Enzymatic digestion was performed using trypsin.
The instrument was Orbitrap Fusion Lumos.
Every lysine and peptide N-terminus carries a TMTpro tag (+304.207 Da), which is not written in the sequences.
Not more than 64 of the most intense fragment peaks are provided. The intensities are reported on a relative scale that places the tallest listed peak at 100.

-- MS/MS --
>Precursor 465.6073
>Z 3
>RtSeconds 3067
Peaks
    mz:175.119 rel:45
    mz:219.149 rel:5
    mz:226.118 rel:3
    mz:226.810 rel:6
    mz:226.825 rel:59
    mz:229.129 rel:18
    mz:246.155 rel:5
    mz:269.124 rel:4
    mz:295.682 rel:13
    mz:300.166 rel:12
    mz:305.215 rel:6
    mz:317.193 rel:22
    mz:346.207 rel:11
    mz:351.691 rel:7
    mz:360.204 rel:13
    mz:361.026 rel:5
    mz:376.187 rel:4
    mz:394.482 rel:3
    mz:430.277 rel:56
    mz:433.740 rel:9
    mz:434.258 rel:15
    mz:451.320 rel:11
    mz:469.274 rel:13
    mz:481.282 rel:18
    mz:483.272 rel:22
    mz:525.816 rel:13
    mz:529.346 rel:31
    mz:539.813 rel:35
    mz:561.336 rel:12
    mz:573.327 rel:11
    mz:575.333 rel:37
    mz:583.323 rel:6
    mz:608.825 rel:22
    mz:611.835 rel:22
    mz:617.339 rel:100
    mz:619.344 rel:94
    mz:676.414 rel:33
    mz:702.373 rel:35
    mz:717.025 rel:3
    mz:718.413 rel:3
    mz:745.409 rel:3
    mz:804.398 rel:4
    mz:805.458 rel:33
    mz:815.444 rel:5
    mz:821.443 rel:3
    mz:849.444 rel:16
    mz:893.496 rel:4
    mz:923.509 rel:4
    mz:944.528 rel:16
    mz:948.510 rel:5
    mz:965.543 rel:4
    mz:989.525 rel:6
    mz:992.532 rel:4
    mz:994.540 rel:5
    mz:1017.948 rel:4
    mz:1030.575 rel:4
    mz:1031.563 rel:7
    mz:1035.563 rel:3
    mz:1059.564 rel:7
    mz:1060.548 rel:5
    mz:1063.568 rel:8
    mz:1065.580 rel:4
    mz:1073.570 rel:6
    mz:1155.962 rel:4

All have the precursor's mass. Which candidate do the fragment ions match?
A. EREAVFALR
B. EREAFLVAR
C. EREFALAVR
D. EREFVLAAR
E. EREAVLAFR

Answer: D, EREFVLAAR. Counting the matched b and y ions gives 7 for A, 9 for B, 9 for C, 16 for D and 7 for E.

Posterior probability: 99%
Fragment ions:
y1 175.119
y2-NH3 229.129
y2 246.155
b2++ 295.682
y3-NH3 300.166
cleaved tag 305.215
y3 317.193
b3-NH3++ 351.691
b3++ 360.204
int. EFV 376.187
y4 430.277
b4++ 433.740
b1 434.258
y8++ 481.282
b5++ 483.272
y5 529.346
b6++ 539.813
b2-NH3 573.327
b7++ 575.333
y6 676.414
b3-NH3 702.373
y7 805.458
b4-NH3 849.444
y8-NH3 944.528
b5-NH3 948.510
b5 965.543